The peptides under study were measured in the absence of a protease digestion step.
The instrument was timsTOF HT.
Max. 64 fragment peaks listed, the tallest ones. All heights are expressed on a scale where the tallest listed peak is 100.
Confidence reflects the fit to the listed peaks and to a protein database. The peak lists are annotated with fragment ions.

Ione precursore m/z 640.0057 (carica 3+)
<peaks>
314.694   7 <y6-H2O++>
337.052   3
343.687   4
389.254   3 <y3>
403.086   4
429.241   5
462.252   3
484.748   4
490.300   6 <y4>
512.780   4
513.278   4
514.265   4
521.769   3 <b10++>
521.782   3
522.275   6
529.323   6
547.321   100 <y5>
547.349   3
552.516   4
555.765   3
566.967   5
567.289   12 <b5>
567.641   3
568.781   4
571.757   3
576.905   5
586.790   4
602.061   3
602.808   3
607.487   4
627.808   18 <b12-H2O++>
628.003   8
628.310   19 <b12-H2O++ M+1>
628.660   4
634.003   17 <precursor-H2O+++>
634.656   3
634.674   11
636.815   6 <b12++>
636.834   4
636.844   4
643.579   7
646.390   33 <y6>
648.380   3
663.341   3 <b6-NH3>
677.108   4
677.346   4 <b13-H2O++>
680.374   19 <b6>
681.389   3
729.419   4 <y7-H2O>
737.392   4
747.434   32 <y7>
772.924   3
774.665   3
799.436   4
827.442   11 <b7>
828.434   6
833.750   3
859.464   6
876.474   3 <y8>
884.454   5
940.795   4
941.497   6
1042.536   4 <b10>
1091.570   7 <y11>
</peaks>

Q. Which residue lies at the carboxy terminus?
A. R (arginine).

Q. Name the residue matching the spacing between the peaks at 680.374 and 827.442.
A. The observed gap, 147.068, agrees with the residue mass of phenylalanine (F), 147.068.

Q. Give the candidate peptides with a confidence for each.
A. TTHNLLFGGTETVGTTLR
Confidence in the match: 0.99
Runners-up: none in contention

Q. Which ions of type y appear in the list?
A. y3, y4, y5, y6, y7, y8 and y11.

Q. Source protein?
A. Cytochrome P450 2F2 (Cyp2f2, P33267), residues 291 to 308.

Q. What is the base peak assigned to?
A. The ion y5 accounts for m/z 547.321: the last 5 residues (GTTLR), charge 1+.